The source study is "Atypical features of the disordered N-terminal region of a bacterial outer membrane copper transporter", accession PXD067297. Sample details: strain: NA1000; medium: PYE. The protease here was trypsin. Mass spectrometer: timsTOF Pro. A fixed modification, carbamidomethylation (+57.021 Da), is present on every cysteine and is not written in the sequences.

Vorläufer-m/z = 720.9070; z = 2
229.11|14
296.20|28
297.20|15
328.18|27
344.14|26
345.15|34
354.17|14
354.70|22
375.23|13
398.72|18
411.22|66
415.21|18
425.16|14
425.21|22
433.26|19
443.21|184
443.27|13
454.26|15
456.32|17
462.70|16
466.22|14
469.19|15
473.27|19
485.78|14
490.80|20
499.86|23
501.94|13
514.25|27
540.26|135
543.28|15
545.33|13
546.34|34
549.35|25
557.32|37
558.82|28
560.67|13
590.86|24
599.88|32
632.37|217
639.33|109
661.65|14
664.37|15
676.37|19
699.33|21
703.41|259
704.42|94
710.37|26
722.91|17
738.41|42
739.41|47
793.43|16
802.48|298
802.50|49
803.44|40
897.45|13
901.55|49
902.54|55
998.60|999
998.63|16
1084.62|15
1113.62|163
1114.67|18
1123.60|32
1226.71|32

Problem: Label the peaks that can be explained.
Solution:
  375.23 y3 +LSR
  545.33 y5 +IG
  632.37 y6 +S
  703.41 y7 +A
  802.48 y8 +V
  901.55 y9 +V
  998.60 y10 +P
  1113.62 y11 +D
  557.32 y11(2+)
  1226.71 y12 +L
  328.18 b3 +VDL
  443.21 b4 +D
  540.26 b5 +P
  639.33 b6 +V
  738.41 b7 +V
  490.80 y10-H2O(2+)
  425.21 b4-H2O
  296.20 internal PVV
  344.14 internal DLD
  454.26 internal PVVAS

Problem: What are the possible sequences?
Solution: VDLDPVVASIGLSR
Assignment confidence: 0.99

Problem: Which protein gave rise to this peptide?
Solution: OmpW family outer membrane cation channel (ompW, A0A0H3C811), residues 199 to 212.

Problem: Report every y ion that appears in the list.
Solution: y3, y5, y6, y7, y8, y9, y10, y11 and y12.